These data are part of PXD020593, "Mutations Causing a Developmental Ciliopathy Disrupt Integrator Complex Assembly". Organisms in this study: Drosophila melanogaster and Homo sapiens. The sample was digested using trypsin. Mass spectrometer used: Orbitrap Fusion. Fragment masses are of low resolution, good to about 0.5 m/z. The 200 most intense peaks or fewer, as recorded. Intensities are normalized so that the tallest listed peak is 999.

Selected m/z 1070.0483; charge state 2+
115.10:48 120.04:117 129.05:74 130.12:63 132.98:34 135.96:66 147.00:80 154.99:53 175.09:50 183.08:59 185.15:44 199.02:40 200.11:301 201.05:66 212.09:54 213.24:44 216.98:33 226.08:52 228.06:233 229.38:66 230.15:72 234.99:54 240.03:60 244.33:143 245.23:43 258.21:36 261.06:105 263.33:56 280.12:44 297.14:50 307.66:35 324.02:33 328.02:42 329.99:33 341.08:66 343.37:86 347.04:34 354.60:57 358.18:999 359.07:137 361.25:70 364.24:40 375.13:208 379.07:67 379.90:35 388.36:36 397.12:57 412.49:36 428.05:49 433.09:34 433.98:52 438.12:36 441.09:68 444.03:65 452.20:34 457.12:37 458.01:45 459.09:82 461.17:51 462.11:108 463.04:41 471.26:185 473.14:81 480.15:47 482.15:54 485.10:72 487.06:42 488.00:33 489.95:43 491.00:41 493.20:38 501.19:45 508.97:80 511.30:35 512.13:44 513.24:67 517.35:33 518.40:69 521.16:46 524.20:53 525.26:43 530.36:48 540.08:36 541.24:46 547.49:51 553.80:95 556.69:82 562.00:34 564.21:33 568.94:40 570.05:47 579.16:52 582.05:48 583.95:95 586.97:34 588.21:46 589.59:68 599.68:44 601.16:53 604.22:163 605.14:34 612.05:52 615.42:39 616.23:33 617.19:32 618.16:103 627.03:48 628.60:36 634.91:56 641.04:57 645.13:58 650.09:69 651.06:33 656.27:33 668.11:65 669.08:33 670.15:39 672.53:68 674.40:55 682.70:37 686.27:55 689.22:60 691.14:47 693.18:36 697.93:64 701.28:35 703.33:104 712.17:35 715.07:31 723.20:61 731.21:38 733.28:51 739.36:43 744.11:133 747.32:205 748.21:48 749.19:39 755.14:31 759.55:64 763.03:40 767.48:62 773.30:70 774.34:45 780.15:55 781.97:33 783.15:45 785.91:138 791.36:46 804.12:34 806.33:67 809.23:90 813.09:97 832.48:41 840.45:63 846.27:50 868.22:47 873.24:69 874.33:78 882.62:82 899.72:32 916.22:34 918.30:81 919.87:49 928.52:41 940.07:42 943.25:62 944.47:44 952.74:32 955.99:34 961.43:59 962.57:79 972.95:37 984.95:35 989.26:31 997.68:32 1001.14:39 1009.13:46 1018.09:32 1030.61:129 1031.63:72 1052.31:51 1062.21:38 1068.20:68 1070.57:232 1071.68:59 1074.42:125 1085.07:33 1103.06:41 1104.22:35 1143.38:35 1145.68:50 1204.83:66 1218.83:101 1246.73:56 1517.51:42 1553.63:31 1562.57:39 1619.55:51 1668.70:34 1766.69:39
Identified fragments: y3 = 358.18 | a2 = 200.11 | b2 = 228.06 | b3 = 375.13 | y6 = 747.32 | y4 = 471.26 | b5-H2O = 604.22 | y3 M+1 = 359.07 | y9 = 1074.42 | imm. F = 120.04 | b4 = 462.11 | y2 = 261.06 | y1 = 147.00 | y1-H2O = 129.05 | imm. Y = 135.96 | y3-NH3 = 341.08 | y8 = 961.43 | y6 M+1 = 748.21 | b4 M+1 = 463.04 | b14 = 1668.70
Peptide matches: {"NIFSC[Carbamidomethyl]WSGLIDVYLLPNK": 0.99}
PTMs: carbamidomethylation on C5 | Molecular formula: C100H151N23O27S | Theoretical neutral mass: 2138.0870 Da | Mass error: -2.3 ppm | Share of listed intensity explained: 26% | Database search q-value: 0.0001 | Protein match: RE70333p (cg1316, Q9VZE4) | Protein positions: 399-416 | Precursor neutral mass: 2138.082 Da